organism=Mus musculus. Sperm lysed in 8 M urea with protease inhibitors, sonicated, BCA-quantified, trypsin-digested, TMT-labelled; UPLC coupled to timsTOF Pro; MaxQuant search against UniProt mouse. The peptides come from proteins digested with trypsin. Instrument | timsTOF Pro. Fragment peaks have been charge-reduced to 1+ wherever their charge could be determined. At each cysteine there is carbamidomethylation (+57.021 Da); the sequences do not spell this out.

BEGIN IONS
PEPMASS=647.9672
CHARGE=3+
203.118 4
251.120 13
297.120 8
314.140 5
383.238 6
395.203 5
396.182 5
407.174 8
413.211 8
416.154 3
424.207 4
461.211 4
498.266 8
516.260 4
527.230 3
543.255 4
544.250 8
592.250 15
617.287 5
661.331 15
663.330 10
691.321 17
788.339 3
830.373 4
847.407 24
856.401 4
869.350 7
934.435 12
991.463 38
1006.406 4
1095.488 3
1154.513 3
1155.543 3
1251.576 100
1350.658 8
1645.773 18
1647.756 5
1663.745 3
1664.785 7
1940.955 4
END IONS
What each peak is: 251.12 is a2; 383.24 is y3; 407.17 is b3; 413.21 is internal QGQV; 416.15 is internal YDH; 424.21 is y6^2+; 498.27 is y4; 592.25 is b5; 617.29 is y10-H2O^2+; 661.33 is y5; 663.33 is a6; 691.32 is b6; 830.37 is y6-NH3; 847.41 is y6; 934.44 is y7; 991.46 is y8; 1095.49 is b10; 1154.51 is y9; 1251.58 is y10; 1350.66 is y11; 1645.77 is y14-H2O
Candidate: FMQGQVPYGSWYDHVK (prob. 0.99)
PTMs: none
Chemical formula: C91H124N22O24S
Precursor error: -4.2 ppm
Protein's organism: Mus musculus
Observed mass: 1940.880 Da
Order not fixed by the main ion series: F1-Q3, G4-Q5, H14-K16